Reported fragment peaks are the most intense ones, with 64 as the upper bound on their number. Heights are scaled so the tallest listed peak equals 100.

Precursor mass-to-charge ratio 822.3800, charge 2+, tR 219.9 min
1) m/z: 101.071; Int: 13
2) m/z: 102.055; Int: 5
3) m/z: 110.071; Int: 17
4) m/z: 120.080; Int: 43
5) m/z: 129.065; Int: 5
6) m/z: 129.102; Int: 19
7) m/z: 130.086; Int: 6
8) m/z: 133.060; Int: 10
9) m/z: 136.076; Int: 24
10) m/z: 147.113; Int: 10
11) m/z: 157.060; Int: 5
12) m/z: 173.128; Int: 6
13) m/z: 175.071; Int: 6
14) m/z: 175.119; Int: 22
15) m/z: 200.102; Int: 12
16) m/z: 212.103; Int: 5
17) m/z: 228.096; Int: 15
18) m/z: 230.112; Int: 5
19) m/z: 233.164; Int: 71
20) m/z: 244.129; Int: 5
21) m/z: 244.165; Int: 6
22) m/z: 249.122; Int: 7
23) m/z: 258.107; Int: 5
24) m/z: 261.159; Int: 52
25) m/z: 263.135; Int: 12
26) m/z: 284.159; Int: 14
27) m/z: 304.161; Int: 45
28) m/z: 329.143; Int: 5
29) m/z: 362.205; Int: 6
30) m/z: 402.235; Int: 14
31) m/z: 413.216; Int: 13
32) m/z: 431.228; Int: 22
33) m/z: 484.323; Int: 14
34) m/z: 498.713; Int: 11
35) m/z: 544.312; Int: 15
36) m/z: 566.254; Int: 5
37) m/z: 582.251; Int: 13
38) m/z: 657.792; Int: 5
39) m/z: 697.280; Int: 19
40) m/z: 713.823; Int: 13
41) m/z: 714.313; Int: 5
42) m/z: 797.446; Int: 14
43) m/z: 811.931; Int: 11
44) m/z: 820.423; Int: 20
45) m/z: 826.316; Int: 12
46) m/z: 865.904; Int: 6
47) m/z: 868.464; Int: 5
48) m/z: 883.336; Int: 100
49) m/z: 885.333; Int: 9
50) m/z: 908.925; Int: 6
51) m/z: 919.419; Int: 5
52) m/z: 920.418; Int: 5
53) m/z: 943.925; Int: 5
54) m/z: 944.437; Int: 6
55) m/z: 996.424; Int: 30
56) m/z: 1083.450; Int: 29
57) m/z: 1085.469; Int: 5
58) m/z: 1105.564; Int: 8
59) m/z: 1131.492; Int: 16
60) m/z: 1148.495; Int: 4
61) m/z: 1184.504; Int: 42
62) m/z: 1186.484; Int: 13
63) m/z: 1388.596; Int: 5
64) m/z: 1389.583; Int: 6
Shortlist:
#1 (+43.01)-RIFTSIGEDYDER | fairly confident
Chemical formula: C70H106N20O26
Theoretical neutral mass: 1642.7587 Da
Error: -8.1 ppm
Species: Homo sapiens
Stretches of unproven order: R1-F3, Y10-D11
Annotation:
1) m/z: 101.071; Int: 13 = unassigned
2) m/z: 102.055; Int: 5 = imm. E
3) m/z: 110.071; Int: 17 = unassigned
4) m/z: 120.080; Int: 43 = imm. F
5) m/z: 129.065; Int: 5 = unassigned
6) m/z: 129.102; Int: 19 = unassigned
7) m/z: 130.086; Int: 6 = unassigned
8) m/z: 133.060; Int: 10 = unassigned
9) m/z: 136.076; Int: 24 = imm. Y
10) m/z: 147.113; Int: 10 = unassigned
11) m/z: 157.060; Int: 5 = unassigned
12) m/z: 173.128; Int: 6 = unassigned
13) m/z: 175.071; Int: 6 = unassigned
14) m/z: 175.119; Int: 22 = y1
15) m/z: 200.102; Int: 12 = unassigned
16) m/z: 212.103; Int: 5 = unassigned
17) m/z: 228.096; Int: 15 = unassigned
18) m/z: 230.112; Int: 5 = unassigned
19) m/z: 233.164; Int: 71 = internal IF-CO
20) m/z: 244.129; Int: 5 = unassigned
21) m/z: 244.165; Int: 6 = unassigned
22) m/z: 249.122; Int: 7 = internal FT
23) m/z: 258.107; Int: 5 = unassigned
24) m/z: 261.159; Int: 52 = internal IF
25) m/z: 263.135; Int: 12 = unassigned
26) m/z: 284.159; Int: 14 = unassigned
27) m/z: 304.161; Int: 45 = y2
28) m/z: 329.143; Int: 5 = unassigned
29) m/z: 362.205; Int: 6 = internal IFT
30) m/z: 402.235; Int: 14 = unassigned
31) m/z: 413.216; Int: 13 = unassigned
32) m/z: 431.228; Int: 22 = unassigned
33) m/z: 484.323; Int: 14 = unassigned
34) m/z: 498.713; Int: 11 = y8 2+
35) m/z: 544.312; Int: 15 = unassigned
36) m/z: 566.254; Int: 5 = unassigned
37) m/z: 582.251; Int: 13 = y4
38) m/z: 657.792; Int: 5 = unassigned
39) m/z: 697.280; Int: 19 = y5
40) m/z: 713.823; Int: 13 = y12-H2O 2+
41) m/z: 714.313; Int: 5 = y12-NH3 2+
42) m/z: 797.446; Int: 14 = unassigned
43) m/z: 811.931; Int: 11 = unassigned
44) m/z: 820.423; Int: 20 = unassigned
45) m/z: 826.316; Int: 12 = y6
46) m/z: 865.904; Int: 6 = unassigned
47) m/z: 868.464; Int: 5 = unassigned
48) m/z: 883.336; Int: 100 = y7
49) m/z: 885.333; Int: 9 = unassigned
50) m/z: 908.925; Int: 6 = unassigned
51) m/z: 919.419; Int: 5 = unassigned
52) m/z: 920.418; Int: 5 = unassigned
53) m/z: 943.925; Int: 5 = unassigned
54) m/z: 944.437; Int: 6 = unassigned
55) m/z: 996.424; Int: 30 = y8
56) m/z: 1083.450; Int: 29 = y9
57) m/z: 1085.469; Int: 5 = unassigned
58) m/z: 1105.564; Int: 8 = unassigned
59) m/z: 1131.492; Int: 16 = unassigned
60) m/z: 1148.495; Int: 4 = unassigned
61) m/z: 1184.504; Int: 42 = y10
62) m/z: 1186.484; Int: 13 = unassigned
63) m/z: 1388.596; Int: 5 = unassigned
64) m/z: 1389.583; Int: 6 = unassigned

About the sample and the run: Sample from Homo sapiens. Conditions of this sample: extract: multidrug inhibitor bead kinase enrichment; method: 2 m monolithic silica-C18 column, Q Exactive. The fragments were produced by HCD.